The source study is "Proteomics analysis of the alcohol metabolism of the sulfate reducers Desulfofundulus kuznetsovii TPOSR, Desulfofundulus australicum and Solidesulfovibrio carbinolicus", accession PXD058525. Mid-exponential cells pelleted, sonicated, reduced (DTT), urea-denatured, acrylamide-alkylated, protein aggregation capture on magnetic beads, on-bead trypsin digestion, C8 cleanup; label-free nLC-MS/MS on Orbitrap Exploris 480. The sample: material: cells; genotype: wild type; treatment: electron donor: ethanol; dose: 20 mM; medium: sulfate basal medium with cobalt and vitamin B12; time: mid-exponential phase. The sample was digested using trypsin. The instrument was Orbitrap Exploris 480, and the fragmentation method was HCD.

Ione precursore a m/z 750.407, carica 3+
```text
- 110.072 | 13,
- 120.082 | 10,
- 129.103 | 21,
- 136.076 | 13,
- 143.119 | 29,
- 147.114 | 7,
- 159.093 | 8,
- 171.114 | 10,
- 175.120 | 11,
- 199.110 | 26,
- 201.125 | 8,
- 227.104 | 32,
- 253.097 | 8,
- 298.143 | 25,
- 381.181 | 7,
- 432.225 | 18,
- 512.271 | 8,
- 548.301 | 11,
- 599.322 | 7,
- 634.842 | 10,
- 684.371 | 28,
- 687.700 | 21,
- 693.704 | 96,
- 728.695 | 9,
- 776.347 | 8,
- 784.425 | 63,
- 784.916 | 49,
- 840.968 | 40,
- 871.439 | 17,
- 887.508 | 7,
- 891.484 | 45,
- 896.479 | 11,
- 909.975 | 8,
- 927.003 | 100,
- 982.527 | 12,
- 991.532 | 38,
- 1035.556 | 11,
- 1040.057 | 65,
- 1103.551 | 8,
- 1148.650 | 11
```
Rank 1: GLPEATLAEVAGRIPLNDGAER - 0.99
Elemental formula: C96H161N29O33
Bonds covered: 12 of 21
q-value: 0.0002
From protein: Phosphoserine phosphatase (serB, A0A4P6HI37)
Position in protein: 249-270
Observed mass: 2248.199 Da
Order not shown by the fragments: G1-L2, A8-E9, G12-I14, P15-D18, G19-E21
Peak annotations:
927.00 → y18++
693.70 → y20+++
1040.06 → y20++
784.43 → y15++
891.48 → y17++
840.97 → y16++
991.53 → y19++
227.10 → PE internal
143.12 → a2
684.37 → y13++
199.11 → PE-CO internal
298.14 → PEA internal
432.23 → y4
871.44 → y8
982.53 → y19-H2O++
175.12 → y1
634.84 → y12++
171.11 → b2
512.27 → PEATL internal
599.32 → y11++